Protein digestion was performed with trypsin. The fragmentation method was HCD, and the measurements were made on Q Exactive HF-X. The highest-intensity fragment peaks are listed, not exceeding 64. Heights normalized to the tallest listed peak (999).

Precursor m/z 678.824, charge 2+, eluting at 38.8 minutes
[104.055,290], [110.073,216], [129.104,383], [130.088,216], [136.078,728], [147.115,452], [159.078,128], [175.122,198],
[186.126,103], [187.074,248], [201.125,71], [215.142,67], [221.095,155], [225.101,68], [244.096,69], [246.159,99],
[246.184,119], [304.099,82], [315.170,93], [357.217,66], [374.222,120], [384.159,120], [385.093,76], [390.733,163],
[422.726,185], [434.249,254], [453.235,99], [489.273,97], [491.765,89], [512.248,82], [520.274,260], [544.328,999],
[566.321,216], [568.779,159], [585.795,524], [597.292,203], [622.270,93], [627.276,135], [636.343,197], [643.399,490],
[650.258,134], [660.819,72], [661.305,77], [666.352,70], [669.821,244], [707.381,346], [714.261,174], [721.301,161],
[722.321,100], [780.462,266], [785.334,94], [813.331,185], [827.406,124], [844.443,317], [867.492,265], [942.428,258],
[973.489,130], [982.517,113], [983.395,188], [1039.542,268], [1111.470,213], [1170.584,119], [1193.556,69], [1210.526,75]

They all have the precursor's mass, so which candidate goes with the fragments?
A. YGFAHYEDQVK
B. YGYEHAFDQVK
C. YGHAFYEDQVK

Choice B (YGYEHAFDQVK).

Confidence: confident, 99%
Fragment matches:
| m/z | ion |
|---|---|
| 136.08 | Imm-Y |
| 147.12 | y1+ |
| 129.10 | y1-H2O+ |
| 707.38 | y6+ |
| 844.44 | y7+ |
| 669.82 | precursor-H2O++ |
| 110.07 | Imm-H |
| 130.09 | y1-NH3+ |
| 1111.47 | b9+ |
| 597.29 | y10++ |
| 636.34 | y5+ |
| 983.40 | b8+ |
| 422.73 | y7++ |
| 721.30 | b6+ |
| 568.78 | y9++ |
| 221.10 | b2+ |
| 650.26 | b5+ |
| 973.49 | y8+ |
| 827.41 | y7-NH3+ |
| 384.16 | b3+ |
| 246.18 | y2+ |
| 489.27 | y4+ |
| 622.27 | a5+ |
| 1210.53 | b10+ |
| 1193.56 | y10+ |
| 357.22 | y3-NH3+ |